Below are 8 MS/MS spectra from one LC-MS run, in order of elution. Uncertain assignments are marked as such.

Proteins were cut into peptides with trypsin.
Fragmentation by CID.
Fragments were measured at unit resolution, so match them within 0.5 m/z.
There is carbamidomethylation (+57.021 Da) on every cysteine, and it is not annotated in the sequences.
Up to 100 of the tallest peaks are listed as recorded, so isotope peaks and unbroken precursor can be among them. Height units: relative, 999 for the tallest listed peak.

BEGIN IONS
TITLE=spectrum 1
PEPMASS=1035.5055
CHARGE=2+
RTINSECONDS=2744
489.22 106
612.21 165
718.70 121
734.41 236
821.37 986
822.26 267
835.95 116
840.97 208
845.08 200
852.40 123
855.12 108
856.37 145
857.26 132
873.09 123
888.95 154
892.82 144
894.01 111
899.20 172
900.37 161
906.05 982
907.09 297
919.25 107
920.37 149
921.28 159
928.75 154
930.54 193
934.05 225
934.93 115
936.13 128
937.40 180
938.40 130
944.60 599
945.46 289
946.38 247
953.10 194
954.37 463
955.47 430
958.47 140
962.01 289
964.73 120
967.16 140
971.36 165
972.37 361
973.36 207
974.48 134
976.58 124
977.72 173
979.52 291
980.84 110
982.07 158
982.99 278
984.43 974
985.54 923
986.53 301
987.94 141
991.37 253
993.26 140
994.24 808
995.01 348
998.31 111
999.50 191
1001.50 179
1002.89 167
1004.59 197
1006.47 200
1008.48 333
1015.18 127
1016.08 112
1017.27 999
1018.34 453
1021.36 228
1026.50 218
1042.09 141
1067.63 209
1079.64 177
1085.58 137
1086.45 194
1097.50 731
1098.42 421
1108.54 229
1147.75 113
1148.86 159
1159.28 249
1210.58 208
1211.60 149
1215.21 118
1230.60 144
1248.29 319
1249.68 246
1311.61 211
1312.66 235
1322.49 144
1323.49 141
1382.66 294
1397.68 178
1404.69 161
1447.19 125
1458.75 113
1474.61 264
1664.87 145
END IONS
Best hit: VTQDDQATLLYSSGTTGPSK at M+1
Reliability: 0.99
Other contenders: -
Residues the ladder does not order: V1-Q6, S13-T15, T16-K20
Labelled peaks: 489.22 is y5 | 734.41 is y8 | 821.37 is y9 | 822.26 is y9 M+1 | 954.37 is b9-18 | 972.37 is b9 | 973.36 is b9 M+1 | 984.43 is y10 | 1085.58 is b10 | 1097.50 is y11 | 1098.42 is y11 M+1 | 1210.58 is y12 | 1211.60 is y12 M+1 | 1230.60 is b11-18 | 1311.61 is y13 | 1382.66 is y14 | 1404.69 is b13-18

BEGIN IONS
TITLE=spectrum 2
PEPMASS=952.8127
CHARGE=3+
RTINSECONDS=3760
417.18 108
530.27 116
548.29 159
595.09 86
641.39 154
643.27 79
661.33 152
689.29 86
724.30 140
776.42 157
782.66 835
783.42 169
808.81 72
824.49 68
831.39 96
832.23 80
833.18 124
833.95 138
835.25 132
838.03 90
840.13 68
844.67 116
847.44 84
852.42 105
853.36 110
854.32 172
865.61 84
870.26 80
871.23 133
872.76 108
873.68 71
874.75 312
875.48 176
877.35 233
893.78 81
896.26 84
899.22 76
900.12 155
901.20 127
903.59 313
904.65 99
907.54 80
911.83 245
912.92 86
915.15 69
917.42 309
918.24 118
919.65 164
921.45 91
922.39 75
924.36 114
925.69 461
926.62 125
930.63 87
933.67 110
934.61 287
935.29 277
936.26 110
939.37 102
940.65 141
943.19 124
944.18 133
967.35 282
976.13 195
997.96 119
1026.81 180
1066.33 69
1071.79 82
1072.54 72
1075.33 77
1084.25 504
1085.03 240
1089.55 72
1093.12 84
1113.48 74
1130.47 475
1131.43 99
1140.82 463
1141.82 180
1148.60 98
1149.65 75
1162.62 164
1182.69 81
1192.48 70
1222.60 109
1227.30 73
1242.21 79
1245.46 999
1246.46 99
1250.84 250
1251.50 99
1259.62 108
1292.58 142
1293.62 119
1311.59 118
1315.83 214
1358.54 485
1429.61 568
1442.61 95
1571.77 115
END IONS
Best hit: ILEGYIDTTTGQPAN[Deamidated]PAVHGENAFLAR
Reliability: 0.60
Other contenders: ILEGYIDTTTGQPANPAVHGENAFLAR at M+1, probability 0.30; ILEGYIDTTTGQ[Deamidated]PANPAVHGENAFLAR, probability 0.05
Labelled peaks under the best match: 641.39 is y12(2+) | 689.29 is b6 | 782.66 is y15(2+) | 872.76 is b17(2+) | 875.48 is y17(2+) | 877.35 is y8 | 915.15 is y26(3+) | 925.69 is y18(2+) | 1089.55 is b10-18 | 1113.48 is y10 | 1140.82 is b22(2+) | 1222.60 is y23(2+) | 1242.21 is y24-18(2+) | 1251.50 is y24(2+) | 1292.58 is b12 | 1293.62 is b12 M+1 | 1315.83 is y25(2+)

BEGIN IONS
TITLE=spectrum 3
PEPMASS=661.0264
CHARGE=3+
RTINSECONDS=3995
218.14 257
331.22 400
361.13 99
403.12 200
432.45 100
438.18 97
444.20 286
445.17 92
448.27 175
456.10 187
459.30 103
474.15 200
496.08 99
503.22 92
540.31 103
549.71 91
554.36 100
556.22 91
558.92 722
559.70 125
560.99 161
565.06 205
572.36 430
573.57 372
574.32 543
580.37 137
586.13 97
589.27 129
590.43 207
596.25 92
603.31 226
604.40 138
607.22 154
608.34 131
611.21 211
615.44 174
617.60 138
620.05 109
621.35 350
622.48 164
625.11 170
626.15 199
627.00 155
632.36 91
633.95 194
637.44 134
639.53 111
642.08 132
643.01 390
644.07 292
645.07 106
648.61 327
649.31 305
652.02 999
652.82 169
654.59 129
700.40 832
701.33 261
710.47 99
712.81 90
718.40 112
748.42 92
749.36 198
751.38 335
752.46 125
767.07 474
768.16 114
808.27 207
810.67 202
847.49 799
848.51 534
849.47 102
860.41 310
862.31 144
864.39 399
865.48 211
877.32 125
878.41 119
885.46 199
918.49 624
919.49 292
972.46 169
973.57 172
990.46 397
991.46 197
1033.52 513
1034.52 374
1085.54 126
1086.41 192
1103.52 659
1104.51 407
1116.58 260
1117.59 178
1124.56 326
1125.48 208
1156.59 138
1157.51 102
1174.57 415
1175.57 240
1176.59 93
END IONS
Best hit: AHAGATLEIPSEEILSTLK at M+1
Reliability: 0.75
Other contenders: another sequence or form, probability 0.25
Labelled peaks: 361.13 is y3 | 448.27 is y4 | 558.92 is y10(2+) | 589.27 is b12(2+) | 615.44 is y11(2+) | 710.47 is b14(2+) | 751.38 is b8 | 752.46 is b8 M+1 | 767.07 is b15(2+) | 810.67 is b16(2+) | 864.39 is b9 | 865.48 is b9 M+1 | 1116.58 is y10 | 1117.59 is y10 M+1

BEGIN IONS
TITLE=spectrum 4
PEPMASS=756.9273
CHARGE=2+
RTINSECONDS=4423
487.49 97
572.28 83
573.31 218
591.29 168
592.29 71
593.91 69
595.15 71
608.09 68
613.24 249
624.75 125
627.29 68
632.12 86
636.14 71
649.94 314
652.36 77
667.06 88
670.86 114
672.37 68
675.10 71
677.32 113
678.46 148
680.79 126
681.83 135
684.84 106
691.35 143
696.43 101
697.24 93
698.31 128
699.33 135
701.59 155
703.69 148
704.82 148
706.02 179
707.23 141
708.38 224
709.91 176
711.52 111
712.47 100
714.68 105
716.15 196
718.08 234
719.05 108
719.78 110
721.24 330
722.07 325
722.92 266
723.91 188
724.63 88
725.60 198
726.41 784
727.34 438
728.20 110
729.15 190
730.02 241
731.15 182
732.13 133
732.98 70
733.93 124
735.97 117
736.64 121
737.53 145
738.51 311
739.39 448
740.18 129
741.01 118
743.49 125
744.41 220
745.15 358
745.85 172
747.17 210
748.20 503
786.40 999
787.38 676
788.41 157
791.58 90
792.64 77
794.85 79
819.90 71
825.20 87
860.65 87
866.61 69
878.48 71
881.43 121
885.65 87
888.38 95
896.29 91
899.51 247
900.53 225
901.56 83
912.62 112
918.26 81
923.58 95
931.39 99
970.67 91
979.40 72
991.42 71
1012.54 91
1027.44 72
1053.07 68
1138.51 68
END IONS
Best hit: AVVDDILPPAFLNK at M+1
Reliability: 0.99
Other contenders: -
Residues the ladder does not order: V2-D5, P8-A10, L12-K14
Labelled peaks: 595.15 is b6-18 | 613.24 is b6 | 672.37 is y6-17 | 708.38 is b7-18 | 721.24 is y13(2+) | 726.41 is b7 | 727.34 is b7 M+1 | 748.20 is p-17(2+) | 786.40 is y7 | 899.51 is y8 | 991.42 is b10 | 1012.54 is y9 | 1138.51 is b11

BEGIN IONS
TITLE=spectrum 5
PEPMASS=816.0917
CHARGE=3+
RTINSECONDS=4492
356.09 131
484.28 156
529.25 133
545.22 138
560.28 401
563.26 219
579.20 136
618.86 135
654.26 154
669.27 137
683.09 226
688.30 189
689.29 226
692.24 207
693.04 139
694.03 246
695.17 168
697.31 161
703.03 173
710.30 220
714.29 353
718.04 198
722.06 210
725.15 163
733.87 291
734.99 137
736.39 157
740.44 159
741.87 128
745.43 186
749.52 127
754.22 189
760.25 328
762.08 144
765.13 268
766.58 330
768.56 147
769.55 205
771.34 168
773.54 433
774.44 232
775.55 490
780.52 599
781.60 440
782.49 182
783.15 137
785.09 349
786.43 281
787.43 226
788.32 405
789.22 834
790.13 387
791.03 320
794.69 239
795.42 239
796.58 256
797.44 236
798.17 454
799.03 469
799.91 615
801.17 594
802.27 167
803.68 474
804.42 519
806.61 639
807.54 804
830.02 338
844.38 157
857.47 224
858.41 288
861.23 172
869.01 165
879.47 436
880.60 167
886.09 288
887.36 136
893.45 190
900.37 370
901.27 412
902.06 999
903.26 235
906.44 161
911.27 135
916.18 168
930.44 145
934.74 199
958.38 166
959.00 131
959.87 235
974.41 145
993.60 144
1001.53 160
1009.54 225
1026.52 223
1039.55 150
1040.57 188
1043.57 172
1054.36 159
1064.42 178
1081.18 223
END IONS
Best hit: QLLEPAFTPGNTLYIVQPQCR at M+1
Reliability: 0.75
Other contenders: another sequence or form, probability 0.25
Labelled peaks: 484.28 is b4 | 560.28 is y4 | 563.26 is b5-18 | 688.30 is y5 | 773.54 is y13(2+) or b14(2+) | 830.02 is b15(2+) | 879.47 is b16(2+) | 900.37 is y7 or b8 | 1054.36 is b10

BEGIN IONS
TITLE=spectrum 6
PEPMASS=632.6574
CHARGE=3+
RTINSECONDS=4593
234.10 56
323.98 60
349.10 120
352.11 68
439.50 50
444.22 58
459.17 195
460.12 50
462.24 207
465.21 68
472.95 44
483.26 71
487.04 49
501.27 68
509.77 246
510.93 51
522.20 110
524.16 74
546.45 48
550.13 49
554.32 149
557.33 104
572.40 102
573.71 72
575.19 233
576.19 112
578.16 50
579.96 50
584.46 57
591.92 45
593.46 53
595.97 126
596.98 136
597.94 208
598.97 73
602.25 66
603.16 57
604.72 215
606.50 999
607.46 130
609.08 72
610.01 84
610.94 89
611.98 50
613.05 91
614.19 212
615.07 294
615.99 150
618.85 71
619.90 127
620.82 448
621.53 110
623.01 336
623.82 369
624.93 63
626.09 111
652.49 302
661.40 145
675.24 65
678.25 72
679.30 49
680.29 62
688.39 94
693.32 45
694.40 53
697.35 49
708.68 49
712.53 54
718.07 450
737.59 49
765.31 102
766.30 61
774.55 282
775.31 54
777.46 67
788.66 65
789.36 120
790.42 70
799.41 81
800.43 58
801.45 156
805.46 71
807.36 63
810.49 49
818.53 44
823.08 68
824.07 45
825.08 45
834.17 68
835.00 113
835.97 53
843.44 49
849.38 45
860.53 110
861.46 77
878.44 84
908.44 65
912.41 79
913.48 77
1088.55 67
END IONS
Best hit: FENTSDALSAATLLIDSK
Reliability: 0.60
Other contenders: FENTSDALSAATLIIDSK, probability 0.30
Leucine and isoleucine cannot be told apart here.
Labelled peaks under the best match: 234.10 is y2 | 349.10 is y3 | 444.22 is y4-18 | 462.24 is y4 | 509.77 is y10(2+) or b10-18(2+) | 554.32 is b11(2+) | 557.33 is y5-18 or y11-18(2+) | 575.19 is y5 | 576.19 is y5 M+1 | 595.97 is b12-18(2+) | 604.72 is b12(2+) | 652.49 is b13-18(2+) | 661.40 is b13(2+) | 688.39 is y6 | 718.07 is b14(2+) | 765.31 is b7 | 766.30 is b7 M+1 | 774.55 is b15(2+) | 789.36 is y7 | 790.42 is y7 M+1 | 810.49 is y16(2+) | 860.53 is y8 | 861.46 is y8 M+1 | 878.44 is b8

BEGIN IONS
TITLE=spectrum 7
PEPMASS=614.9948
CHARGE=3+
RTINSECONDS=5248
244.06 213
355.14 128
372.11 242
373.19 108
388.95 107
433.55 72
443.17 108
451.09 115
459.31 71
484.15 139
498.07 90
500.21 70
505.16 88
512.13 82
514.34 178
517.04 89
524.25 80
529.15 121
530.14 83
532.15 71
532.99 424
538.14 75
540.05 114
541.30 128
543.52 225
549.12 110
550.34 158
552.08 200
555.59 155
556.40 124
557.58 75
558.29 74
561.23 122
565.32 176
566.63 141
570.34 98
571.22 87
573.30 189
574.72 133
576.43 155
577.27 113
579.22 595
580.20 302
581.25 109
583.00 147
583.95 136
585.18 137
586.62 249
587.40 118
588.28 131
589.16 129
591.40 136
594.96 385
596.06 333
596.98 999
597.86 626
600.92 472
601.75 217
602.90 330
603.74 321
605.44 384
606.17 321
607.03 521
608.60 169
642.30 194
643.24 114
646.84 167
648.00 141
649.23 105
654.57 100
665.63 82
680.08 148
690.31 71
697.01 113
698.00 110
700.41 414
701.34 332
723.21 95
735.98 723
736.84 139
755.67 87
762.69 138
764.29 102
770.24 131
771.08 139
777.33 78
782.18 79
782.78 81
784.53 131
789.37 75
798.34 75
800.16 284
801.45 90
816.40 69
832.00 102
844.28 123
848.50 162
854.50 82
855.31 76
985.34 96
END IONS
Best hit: SGPELTIEM[Oxidation]ILQAAQPK at M+1
Reliability: 0.85
Other contenders: another sequence or form, probability 0.15
Residues the ladder does not order: S1-L5, I7-L11
Labelled peaks: 244.06 is y2 | 372.11 is y3 | 443.17 is y4 | 484.15 is b5 | 514.34 is y5 | 585.18 is b6 | 600.92 is b11(2+) | 642.30 is y6 | 680.08 is y12(2+) | 700.41 is b13(2+) | 735.98 is b14(2+) | 848.50 is b16(2+)

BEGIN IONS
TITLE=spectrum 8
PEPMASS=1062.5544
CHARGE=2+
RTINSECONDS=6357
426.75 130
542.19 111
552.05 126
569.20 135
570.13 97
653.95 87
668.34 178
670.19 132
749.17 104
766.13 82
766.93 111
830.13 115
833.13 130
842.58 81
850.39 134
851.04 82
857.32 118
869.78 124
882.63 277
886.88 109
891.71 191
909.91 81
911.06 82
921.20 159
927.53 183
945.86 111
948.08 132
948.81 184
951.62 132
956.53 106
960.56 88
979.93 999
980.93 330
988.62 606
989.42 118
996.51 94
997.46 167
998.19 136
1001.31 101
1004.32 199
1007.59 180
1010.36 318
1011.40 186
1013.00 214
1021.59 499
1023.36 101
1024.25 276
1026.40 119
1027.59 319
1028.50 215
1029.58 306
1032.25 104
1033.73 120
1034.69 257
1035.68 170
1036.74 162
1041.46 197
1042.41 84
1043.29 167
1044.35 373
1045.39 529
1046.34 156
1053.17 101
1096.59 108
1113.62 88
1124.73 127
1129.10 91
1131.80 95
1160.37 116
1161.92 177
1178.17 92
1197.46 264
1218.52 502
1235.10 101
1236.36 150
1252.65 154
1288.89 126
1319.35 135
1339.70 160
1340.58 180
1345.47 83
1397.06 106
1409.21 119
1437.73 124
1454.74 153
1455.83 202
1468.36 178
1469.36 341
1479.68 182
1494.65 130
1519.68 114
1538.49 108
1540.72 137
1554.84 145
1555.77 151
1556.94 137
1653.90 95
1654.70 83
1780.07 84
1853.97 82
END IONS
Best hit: DLLQLSNSELQDVVQFFK at M+1
Reliability: 0.90
Other contenders: -
Residues the ladder does not order: D1-L2, S6-S8, E9-L10, D12-V13, Q15-K18
Labelled peaks: 569.20 is y4 | 668.34 is y5 | 882.63 is y7 | 891.71 is y15(2+) | 948.08 is y16(2+) | 1010.36 is y8 | 1011.40 is y8 M+1 | 1053.17 is p-18(2+) | 1096.59 is b10-17 | 1113.62 is b10 | 1252.65 is y10 | 1339.70 is y11 or b12-17 | 1437.73 is b13-18 | 1455.83 is b13 | 1540.72 is y13 | 1554.84 is b14 | 1555.77 is b14 M+1 | 1653.90 is y14 | 1654.70 is y14 M+1